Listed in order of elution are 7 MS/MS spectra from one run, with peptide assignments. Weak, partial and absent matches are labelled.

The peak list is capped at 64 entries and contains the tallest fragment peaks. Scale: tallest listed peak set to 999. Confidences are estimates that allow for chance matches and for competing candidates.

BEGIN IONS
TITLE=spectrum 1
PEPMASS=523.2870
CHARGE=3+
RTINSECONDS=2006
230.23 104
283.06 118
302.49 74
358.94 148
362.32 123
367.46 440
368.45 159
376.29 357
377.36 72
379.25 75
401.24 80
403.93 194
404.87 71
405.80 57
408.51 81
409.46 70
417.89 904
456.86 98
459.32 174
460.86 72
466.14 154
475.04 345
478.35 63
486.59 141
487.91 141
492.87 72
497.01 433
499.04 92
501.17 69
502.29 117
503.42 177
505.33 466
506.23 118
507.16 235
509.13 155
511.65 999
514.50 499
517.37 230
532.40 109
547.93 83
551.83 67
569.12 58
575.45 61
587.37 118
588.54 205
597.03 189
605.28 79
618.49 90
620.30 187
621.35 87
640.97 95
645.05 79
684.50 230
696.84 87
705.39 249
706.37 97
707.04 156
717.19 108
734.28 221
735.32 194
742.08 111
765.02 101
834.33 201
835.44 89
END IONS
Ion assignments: no assignments
Interpretation: not identified

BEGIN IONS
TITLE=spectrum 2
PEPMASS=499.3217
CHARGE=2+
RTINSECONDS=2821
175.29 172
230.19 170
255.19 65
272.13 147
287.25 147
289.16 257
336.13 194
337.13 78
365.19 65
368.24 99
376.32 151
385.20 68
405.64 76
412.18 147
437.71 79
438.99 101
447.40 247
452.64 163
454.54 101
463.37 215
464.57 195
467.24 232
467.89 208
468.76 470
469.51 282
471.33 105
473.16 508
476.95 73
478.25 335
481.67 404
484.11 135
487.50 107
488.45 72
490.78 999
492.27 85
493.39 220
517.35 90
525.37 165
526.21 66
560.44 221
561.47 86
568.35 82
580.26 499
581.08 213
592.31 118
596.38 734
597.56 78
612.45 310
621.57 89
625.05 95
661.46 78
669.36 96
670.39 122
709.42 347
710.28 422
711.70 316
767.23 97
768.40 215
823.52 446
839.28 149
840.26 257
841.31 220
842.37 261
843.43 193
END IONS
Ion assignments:
mz,ion
175.29,y1 +R
272.13,y2 +P
385.20,y3 +L
612.45,y5 +QV
711.70,y6 +V
287.25,b1 +[TMT6plex]-G
823.52,b6
255.19,y2-NH3
368.24,b2-H2O or y3-NH3
490.78,precursor-H2O++
Interpretation: [TMT6plex]-GVQVLPR
Estimated probability: 80%
Other possibilities: none of these [20%]

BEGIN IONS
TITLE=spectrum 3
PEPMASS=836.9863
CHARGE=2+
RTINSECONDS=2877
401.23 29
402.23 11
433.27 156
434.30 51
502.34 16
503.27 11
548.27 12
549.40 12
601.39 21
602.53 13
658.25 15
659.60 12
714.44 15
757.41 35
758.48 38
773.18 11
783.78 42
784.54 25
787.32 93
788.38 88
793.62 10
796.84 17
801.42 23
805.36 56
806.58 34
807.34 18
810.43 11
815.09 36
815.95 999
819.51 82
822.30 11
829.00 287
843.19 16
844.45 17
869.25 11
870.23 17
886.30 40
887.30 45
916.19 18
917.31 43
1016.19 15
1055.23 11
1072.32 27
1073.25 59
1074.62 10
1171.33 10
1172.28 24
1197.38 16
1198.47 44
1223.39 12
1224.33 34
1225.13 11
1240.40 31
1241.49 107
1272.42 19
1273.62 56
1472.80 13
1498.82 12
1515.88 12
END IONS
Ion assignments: no assignments
Interpretation: unidentified

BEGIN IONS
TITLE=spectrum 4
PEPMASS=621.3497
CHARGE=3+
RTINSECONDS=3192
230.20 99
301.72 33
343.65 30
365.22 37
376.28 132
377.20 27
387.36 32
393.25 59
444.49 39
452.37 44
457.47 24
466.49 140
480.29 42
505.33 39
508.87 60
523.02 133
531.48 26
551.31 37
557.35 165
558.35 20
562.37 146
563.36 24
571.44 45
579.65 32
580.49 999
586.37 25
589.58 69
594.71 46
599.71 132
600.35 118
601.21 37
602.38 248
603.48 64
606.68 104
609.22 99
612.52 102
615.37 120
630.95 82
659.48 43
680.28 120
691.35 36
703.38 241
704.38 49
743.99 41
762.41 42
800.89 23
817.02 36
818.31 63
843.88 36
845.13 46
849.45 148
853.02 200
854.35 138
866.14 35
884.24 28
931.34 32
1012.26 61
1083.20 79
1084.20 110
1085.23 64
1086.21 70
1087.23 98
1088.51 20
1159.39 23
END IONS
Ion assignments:
mz,ion
376.28,y1 +K[TMT6plex]
505.33,y2 +E
602.38,y3 +P
301.72,y3++
630.95,b10++
615.37,precursor-H2O+++
377.20,y1 isotope
603.48,y3 isotope
Interpretation: [TMT6plex]-QPRHPSAEGAPEK[TMT6plex]
Estimated probability: 50%
Other possibilities: none of these [50%]

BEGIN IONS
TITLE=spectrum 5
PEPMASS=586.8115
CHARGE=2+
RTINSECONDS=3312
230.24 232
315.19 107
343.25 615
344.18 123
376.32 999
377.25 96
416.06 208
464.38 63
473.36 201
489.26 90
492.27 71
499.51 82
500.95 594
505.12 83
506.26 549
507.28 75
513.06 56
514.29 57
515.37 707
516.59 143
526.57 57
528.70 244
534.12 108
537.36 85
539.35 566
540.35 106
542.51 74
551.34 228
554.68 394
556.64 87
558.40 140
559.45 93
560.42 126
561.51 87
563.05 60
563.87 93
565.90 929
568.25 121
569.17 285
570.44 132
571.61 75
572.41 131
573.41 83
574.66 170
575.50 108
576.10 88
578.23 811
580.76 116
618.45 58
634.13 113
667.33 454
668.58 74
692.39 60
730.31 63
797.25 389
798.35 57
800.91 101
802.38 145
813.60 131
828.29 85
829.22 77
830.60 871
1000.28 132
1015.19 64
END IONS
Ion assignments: no assignments
Interpretation: not identified

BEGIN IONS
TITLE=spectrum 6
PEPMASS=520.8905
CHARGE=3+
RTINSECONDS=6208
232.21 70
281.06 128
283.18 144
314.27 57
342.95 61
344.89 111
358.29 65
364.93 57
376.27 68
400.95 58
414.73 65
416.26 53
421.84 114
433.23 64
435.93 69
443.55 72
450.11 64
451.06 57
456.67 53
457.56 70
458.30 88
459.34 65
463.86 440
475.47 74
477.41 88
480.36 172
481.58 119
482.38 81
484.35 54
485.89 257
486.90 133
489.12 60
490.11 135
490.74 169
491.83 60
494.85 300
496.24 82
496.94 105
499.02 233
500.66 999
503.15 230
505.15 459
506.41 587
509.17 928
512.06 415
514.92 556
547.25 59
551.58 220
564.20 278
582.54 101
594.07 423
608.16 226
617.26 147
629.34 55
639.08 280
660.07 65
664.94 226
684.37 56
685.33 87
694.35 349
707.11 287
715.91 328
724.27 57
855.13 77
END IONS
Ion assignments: no assignments
Interpretation: unidentified

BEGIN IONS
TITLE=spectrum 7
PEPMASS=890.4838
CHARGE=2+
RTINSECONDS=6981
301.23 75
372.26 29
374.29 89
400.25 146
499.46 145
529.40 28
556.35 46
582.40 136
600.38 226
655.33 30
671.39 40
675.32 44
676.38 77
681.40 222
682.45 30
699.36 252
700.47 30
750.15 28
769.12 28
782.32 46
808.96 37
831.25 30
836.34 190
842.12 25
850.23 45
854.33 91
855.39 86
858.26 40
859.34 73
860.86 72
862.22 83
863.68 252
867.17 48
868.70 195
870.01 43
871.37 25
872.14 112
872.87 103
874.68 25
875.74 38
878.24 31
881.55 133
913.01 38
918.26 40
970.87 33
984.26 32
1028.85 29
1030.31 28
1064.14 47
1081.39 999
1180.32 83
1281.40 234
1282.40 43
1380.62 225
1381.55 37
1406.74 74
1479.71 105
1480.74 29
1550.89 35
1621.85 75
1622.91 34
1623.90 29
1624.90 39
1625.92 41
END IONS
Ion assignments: no assignments
Interpretation: unassigned

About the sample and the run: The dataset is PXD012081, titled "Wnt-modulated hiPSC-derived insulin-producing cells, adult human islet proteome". Material from Homo sapiens was analysed. Recorded for this sample: run type: fraction series; material: hiPSC-derived pancreatic endocrine cells and adult pancreatic islets (mixed in TMT pool); extract: basic pH reversed-phase peptide fraction. The protease here was trypsin. These are CID spectra acquired on Orbitrap Fusion. Fragment tolerance: 0.5 m/z.